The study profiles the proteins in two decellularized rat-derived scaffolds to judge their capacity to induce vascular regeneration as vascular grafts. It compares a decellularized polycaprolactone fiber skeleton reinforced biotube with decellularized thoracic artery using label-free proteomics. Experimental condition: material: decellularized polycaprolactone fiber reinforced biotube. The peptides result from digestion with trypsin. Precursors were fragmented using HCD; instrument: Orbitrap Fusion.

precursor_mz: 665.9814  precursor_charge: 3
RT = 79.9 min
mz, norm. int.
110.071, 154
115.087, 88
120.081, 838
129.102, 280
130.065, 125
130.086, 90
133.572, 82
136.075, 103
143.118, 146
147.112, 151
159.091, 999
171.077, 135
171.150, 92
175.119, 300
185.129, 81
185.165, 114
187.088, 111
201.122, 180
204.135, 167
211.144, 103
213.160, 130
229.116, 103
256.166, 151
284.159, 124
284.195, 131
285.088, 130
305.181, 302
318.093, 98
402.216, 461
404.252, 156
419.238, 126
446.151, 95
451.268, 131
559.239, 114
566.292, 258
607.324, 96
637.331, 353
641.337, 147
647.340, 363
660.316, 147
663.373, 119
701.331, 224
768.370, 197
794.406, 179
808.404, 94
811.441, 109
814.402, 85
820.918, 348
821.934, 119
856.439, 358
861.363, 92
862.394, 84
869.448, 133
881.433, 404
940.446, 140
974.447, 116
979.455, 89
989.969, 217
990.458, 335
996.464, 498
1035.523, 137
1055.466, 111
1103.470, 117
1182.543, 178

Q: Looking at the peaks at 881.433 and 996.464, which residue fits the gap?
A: gap=115.031; residue=aspartate (D); residue mass=115.027

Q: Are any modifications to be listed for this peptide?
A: No, none.

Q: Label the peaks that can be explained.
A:
  147.112 y1
  204.135 y2
  305.181 y3
  404.252 y4
  647.340 y6
  794.406 y7
  881.433 y8
  996.464 y9
  1182.543 y10
  256.166 b3
  814.402 b8
  129.102 y1-H2O
  130.086 y1-NH3
  115.087 a2
  318.093 int(SDD)
  446.151 int(QSDD)
  120.081 immonium F
  159.091 immonium W

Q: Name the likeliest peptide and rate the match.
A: AAIQSDDLWDSFNEVTGK [high, 99%]